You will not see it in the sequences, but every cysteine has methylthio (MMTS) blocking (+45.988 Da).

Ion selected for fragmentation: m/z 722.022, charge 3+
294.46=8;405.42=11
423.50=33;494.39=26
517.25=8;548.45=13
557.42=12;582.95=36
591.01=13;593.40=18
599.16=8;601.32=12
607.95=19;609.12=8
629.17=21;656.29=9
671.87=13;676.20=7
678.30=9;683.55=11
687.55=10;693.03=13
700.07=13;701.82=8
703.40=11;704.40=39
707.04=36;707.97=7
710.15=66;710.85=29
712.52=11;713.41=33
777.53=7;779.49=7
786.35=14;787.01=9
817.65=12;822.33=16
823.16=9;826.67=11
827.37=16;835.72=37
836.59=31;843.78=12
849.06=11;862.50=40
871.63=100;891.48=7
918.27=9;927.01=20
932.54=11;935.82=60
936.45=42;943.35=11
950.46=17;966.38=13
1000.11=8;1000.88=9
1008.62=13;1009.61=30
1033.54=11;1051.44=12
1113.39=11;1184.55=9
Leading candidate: RSGSNVFSMFTQTQVAEFK
Confidence: 0.99
Formula: C95H146N26O30S; Share of listed intensity explained: 48%; Taxon: Bemisia tabaci
What each peak is: 871.63 b16²⁺ | 935.82 b17²⁺ | 862.50 b16-H2O²⁺ | 835.72 b8 or b15²⁺ | 713.41 b13-H2O²⁺ | 423.50 y3 | 1009.61 b18²⁺ | 494.39 y4 | 607.95 b11²⁺ | 593.40 y5 | 950.46 y8 | 822.33 y7 | 786.35 b14²⁺ | 671.87 b12²⁺ | 548.45 b10-H2O²⁺ | 966.38 b9 | 601.32 b6 | 557.42 b10²⁺ | 1051.44 y9 | 932.54 y16²⁺ or y8-H2O | 703.40 y6-H2O | 823.16 y7 iso1 | 294.46 y2 | 599.16 b11-H2O²⁺ | 777.53 b14-H2O²⁺

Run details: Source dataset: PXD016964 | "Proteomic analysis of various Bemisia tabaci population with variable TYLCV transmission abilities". Source organism: Bemisia tabaci. Recorded for this sample: material: whole adult insects; medium: cotton seedlings. The protein sample was treated with trypsin for digestion. The measurements were made on LTQ Orbitrap Velos. Fragment masses are of low resolution, good to about 0.5 m/z.